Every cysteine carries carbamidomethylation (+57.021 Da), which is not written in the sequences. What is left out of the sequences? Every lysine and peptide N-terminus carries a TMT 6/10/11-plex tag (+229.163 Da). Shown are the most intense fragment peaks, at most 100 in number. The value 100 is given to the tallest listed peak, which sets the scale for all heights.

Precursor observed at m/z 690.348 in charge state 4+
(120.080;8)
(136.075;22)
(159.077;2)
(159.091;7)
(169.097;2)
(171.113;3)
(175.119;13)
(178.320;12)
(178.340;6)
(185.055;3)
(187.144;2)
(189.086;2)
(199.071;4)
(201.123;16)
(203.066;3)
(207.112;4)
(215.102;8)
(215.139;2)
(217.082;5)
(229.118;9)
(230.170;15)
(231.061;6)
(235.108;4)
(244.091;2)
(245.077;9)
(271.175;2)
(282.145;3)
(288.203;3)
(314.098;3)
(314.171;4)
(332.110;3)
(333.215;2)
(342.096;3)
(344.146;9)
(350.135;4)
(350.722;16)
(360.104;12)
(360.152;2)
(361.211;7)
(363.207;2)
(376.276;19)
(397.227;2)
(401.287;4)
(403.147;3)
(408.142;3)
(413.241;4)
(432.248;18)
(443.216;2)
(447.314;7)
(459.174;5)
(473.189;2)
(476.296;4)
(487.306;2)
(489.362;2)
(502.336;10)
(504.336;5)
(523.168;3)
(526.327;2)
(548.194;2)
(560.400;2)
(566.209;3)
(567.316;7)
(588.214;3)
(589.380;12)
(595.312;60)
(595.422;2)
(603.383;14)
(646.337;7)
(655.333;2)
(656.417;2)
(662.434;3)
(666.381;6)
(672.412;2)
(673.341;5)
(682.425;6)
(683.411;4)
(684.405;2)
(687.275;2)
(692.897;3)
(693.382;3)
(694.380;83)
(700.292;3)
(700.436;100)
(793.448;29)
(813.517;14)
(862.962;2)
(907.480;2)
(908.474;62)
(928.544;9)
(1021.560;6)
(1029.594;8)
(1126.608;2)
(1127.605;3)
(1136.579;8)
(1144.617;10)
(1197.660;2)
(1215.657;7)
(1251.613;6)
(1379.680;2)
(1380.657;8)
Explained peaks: 175.119 (y(1)); 288.203 (y(2)); 401.287 (y(3)); 502.336 (y(4)); 603.383 (y(5)); 700.436 (y(6)); 350.722 (y(6) 2+); 813.517 (y(7)); 928.544 (y(8)); 1029.594 (y(9)); 1144.617 (y(10)); 1215.657 (y(11)); 361.211 (b(1)); 432.248 (b(2)); 595.312 (b(3)); 694.380 (b(4)); 793.448 (b(5)); 908.474 (b(6)); 1021.560 (b(7)); 1136.579 (b(8)); 1251.613 (b(9)); 1380.657 (b(10)); 271.175 (y(2)-NH3); 682.425 (y(6)-H2O); 683.411 (y(6)-NH3); 1126.608 (y(10)-H2O); 333.215 (a(1)); 567.316 (a(3)); 666.381 (a(4)); 1379.680 (precursor 2+); 187.144 (TL-CO internal); 189.086 (DT-CO internal); 199.071 (DT-H2O internal); 201.123 (DL-CO internal); 203.066 (DD-CO internal); 207.112 (AY-CO internal); 215.102 (VD internal); 215.139 (TL internal); 217.082 (DT internal); 229.118 (DL internal); 231.061 (DD internal); 235.108 (AY internal); 245.077 (DE internal); 314.098 (DTD-H2O internal); 314.171 (VVD internal); 332.110 (DTD internal); 342.096 (DDE-H2O internal); 344.146 (DLD internal); 350.135 (YAD internal); 360.104 (DDE internal); 403.147 (ADTD internal); 408.142 (DEY internal); 413.241 (IPTT internal); 443.216 (VDLD internal); 459.174 (DLDD internal); 473.189 (LDDE internal); 523.168 (DDEY internal); 526.327 (PTTLI internal); 136.075 (imm. Y); 230.170 (whole tag)
Candidate: MAYVVDLDDEYADTDIPTTLIR (confidence 99%)
Modified residues: only the fixed ones
Backbone bonds with an ion: 21 of 21
Source protein: Protein Red (IK, Q13123)

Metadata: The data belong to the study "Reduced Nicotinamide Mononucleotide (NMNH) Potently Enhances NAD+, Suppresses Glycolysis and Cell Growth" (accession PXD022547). The material is from Homo sapiens. Sample details: material: cultured cells. Proteins were subjected to digestion with trypsin. Spectra were recorded on Orbitrap Fusion Lumos using HCD fragmentation.